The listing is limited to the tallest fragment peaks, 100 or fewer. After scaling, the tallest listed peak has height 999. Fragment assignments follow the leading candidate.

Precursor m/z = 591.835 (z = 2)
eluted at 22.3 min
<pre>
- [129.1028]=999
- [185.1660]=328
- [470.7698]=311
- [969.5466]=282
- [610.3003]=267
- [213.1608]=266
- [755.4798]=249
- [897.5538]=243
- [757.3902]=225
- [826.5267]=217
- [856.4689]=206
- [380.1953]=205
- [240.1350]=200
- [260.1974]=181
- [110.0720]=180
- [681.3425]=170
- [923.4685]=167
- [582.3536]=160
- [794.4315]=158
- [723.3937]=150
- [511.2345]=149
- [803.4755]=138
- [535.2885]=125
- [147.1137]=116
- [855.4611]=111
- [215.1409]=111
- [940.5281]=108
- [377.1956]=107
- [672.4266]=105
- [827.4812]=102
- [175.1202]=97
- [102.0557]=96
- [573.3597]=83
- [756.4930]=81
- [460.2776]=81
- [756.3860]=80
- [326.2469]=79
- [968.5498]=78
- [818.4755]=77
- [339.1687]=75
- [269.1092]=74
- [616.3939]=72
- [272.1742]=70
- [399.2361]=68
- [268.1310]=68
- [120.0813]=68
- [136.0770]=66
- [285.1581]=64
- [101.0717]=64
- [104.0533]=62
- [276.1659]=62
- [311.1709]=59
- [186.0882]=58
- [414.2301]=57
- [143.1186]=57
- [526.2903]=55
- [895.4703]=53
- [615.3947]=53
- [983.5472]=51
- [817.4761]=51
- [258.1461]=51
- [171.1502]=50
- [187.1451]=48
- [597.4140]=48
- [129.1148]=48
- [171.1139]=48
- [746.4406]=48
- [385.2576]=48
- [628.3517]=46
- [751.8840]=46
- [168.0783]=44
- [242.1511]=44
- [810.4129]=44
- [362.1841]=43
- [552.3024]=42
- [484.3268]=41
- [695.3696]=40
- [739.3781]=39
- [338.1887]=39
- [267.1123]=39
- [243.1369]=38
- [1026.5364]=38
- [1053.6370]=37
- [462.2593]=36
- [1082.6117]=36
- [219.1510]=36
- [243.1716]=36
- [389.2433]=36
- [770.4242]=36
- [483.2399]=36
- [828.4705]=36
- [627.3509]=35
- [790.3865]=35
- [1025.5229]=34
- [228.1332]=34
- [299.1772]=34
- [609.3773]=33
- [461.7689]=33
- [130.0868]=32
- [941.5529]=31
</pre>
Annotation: y2 +KL = 260.20; y3 +E = 389.24; y4 +A = 460.28; y5 +L = 573.36; y6 +V = 672.43; y7 +M = 803.48; y8 +H = 940.53; y8^2+ = 470.77; y9^2+ +E = 535.29; b2 +LE = 243.14; b3 +H = 380.20; b4 +M = 511.23; b5 +V = 610.30; b6 +L = 723.39; b7 +A = 794.43; b8 +E = 923.47; b9^2+ +K = 526.29; y2-17 = 243.17; y8-18^2+ = 461.77; y8-17^2+ = 462.26; b3-18 = 362.18; a2 = 215.14; a4 = 483.24; a8 = 895.47; imm(E) = 102.06; imm(M) = 104.05; imm(H) = 110.07
Best candidate: LEHMVLAEKL (very high)
PTMs: none; Bonds covered: 9 of 9; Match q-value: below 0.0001; Source protein: S-adenosyl-L-methionine-dependent methyltransferase (DEACI_2811, A0A8S0X6D3); Taxon: Acididesulfobacillus acetoxydans; Precursor neutral mass: 1181.655 Da
Likely also present: QGVAAGTIVIPR, charge 2, m/z 591.36; its peaks: y1 = 175.12; b2 = 186.09; y2 = 272.17; b3 = 285.16; y3 = 385.26; y4 = 484.33; y5 = 597.41; y7 = 755.48; y9 = 897.55

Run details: Source species: Acididesulfobacillus acetoxydans. Sample conditions: strain: DSM 29876; material: cells; medium: anoxic basal medium with glycerol and yeast extract; time: mid-exponential phase; treatment: nitrate as electron acceptor (20 mM nitrate). Protein cleavage by trypsin. Acquisition: HCD on Orbitrap Exploris 480.